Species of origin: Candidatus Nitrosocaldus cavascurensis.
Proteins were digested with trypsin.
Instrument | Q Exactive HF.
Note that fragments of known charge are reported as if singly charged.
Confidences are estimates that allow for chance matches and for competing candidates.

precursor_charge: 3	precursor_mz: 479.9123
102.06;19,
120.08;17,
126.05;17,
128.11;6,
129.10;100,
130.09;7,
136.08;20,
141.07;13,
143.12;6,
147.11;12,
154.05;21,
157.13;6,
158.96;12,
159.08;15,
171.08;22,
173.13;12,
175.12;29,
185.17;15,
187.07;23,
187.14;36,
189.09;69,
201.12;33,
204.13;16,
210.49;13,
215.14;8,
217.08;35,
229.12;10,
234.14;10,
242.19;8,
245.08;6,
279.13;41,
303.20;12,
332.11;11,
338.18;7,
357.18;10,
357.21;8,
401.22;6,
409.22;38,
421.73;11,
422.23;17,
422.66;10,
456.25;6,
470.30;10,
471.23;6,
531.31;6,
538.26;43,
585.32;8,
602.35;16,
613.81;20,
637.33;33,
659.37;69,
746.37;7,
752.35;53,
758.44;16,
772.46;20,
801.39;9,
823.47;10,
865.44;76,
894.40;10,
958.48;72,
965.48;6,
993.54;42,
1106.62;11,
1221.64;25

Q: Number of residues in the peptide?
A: 12 residues in total.

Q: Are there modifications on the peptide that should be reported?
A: No.

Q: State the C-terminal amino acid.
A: It is arginine (R).

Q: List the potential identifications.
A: SEDLKLDVEAYR (prob. 99%)

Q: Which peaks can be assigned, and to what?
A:
175.12 → y(1)
338.18 → y(2)
409.22 → y(3)
538.26 → y(4)
637.33 → y(5)
752.35 → y(6)
865.44 → y(7)
993.54 → y(8)
1106.62 → y(9)
1221.64 → y(10)
217.08 → b(2)
332.11 → b(3)
801.39 → b(7)
189.09 → a(2)
357.21 → DLK internal
470.30 → DLKL internal
102.06 → Imm-E
136.08 → Imm-Y